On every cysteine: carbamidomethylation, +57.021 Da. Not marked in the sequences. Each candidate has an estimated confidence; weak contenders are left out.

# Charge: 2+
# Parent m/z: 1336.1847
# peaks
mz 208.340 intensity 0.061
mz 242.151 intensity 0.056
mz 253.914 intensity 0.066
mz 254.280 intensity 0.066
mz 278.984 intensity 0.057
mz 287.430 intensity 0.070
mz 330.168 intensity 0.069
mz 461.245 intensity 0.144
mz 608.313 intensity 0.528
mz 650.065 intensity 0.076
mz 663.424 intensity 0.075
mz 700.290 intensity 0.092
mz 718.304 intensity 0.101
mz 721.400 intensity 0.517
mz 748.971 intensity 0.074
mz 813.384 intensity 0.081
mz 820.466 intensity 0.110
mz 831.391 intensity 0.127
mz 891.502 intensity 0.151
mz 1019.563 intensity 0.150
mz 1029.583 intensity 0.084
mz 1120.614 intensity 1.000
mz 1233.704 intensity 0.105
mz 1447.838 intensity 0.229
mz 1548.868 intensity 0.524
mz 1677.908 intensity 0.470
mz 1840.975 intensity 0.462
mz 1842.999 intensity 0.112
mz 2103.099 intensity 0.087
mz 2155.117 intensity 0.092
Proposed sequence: LDTLCDLYETLTITQAVIFANTR
Confidence in the match: 99%
Runners-up: none
Mods: only the fixed ones | Monoisotopic mass: 2670.3575 Da | Bond coverage: 14 of 22 | Observed mass: 2670.355 Da | Residues whose order the peaks leave open: L1-T3, L4-D6, L11-T12, A20-R23
Ion assignments: b3 = 330.168, y4 = 461.245, y5 = 608.313, b6-H2O = 700.290, b6 = 718.304, y6 = 721.400, b7-H2O = 813.384, y7 = 820.466, b7 = 831.391, y8 = 891.502, y9 = 1019.563, y10 = 1120.614, y11 = 1233.704, y13 = 1447.838, y14 = 1548.868, y15 = 1677.908, y16 = 1840.975

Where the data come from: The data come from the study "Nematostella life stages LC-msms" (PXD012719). Species: Nematostella vectensis. Proteolytic enzyme: trypsin. Acquisition was done on Q Exactive. Multiply charged fragments may be listed at their singly charged m/z, since the data were charge-deconvoluted.